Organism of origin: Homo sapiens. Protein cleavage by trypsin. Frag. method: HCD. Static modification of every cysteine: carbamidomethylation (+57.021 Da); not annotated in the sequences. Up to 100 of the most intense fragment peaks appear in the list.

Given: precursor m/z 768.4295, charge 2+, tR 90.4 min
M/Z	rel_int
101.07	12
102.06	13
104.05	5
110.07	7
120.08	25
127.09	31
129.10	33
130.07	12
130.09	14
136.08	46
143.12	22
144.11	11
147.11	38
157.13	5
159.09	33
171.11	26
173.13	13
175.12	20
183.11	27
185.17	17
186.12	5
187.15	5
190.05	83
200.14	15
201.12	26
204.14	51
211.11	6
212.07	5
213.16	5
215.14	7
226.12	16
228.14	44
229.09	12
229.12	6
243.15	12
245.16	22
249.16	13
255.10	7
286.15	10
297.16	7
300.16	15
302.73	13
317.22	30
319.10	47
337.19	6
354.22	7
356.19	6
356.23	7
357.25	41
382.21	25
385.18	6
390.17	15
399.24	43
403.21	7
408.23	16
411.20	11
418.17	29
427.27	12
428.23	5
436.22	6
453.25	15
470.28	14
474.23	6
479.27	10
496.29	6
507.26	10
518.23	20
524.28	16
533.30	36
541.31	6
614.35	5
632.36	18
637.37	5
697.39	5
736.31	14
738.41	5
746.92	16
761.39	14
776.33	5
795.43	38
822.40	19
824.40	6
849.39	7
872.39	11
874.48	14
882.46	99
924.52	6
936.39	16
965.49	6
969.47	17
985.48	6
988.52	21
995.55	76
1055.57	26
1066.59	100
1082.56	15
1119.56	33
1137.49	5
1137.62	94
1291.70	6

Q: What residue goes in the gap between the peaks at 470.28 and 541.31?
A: The gap equals 71.03 and corresponds to alanine (A), which has a residue mass of 71.04.

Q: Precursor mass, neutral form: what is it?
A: 1534.844 Da = 2 × (m/z − 1.00728).

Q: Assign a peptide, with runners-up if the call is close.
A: LNK(carb)AALSYVSEIGK
Posterior probability: 90%
Other possibilities: (carb)-LNKAALSYVSEIGK [10%]
The site of the modification is ambiguous.

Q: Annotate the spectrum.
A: {"y1": 147.11, "y2": 204.14, "y3": 317.22, "y5": 533.30, "y6": 632.36, "y7": 795.43, "y8": 882.46, "y9": 995.55, "y10": 1066.59, "y11": 1137.62, "b2": 228.14, "b3": 399.24, "b4": 470.28, "b5": 541.31, "y1-18": 129.10, "y1-17": 130.09, "y2-18": 186.12, "y6-18": 614.35, "y12-17": 1291.70, "b2-17": 211.11, "b3-17": 382.21, "b4-17": 453.25, "b5-17": 524.28, "b6-17": 637.37, "a2": 200.14, "int IG-28": 143.12, "int IG": 171.11, "int LS-28": 173.13, "int LS-18": 183.11, "int LS": 201.12, "int K(carb)A": 243.15, "int NK(carb)": 286.15, "int EIG": 300.16, "int K(carb)AAL": 427.27, "int NK(carb)AA": 428.23, "immonium E": 102.06, "immonium Y": 136.08}

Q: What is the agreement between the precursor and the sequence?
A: By calculation the m/z is 768.4250, which means an error of +5.8 ppm.

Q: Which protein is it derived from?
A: BPI fold-containing family B member 2 (BPIFB2, Q8N4F0), residues 29 to 42.

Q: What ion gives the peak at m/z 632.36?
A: What appears at m/z 632.36 is y6, namely the last 6 residues (VSEIGK), charge 1+.